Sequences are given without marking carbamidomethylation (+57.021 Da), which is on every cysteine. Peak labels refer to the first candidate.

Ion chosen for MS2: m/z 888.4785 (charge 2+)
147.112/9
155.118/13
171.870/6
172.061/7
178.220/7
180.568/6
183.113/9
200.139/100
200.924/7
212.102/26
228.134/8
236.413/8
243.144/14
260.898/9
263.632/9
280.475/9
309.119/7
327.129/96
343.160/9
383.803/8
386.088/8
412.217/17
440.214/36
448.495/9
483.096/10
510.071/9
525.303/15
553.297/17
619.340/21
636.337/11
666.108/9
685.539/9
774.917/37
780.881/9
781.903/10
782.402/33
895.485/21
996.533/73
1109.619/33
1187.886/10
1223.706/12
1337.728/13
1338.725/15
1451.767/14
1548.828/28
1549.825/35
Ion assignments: 147.112 [y1+], 619.340 [y5+], 782.402 [y6+], 895.485 [y7+], 996.533 [y8+], 1109.619 [y9+], 1337.728 [y11+], 1451.767 [y12+], 1548.828 [y13+], 774.917 [y13++], 228.134 [b2+], 200.139 [a2+], 212.102 [internal PN], 243.144 [internal NK], 327.129 [internal PND], 343.160 [internal NDL], 440.214 [internal LPND], 553.297 [internal PNDLL], 1338.725 [y11+ iso1], 1549.825 [y13+ iso1]
Likeliest peptide: NLPNDLLTLYTNKEK
Chance of being right: 0.99
Mods: none
Molecular formula: C79H130N20O26
Observed mass: 1774.942 Da
Order not fixed by the main ion series: N1-L2, D5-L6, T11-E14

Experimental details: organism=Flavobacterium johnsoniae UW101. The sample: strain: UW101; extract: SDS-PAGE gel bands, trypsin digest. The sample was digested using trypsin. These spectra were measured on Orbitrap Fusion Lumos.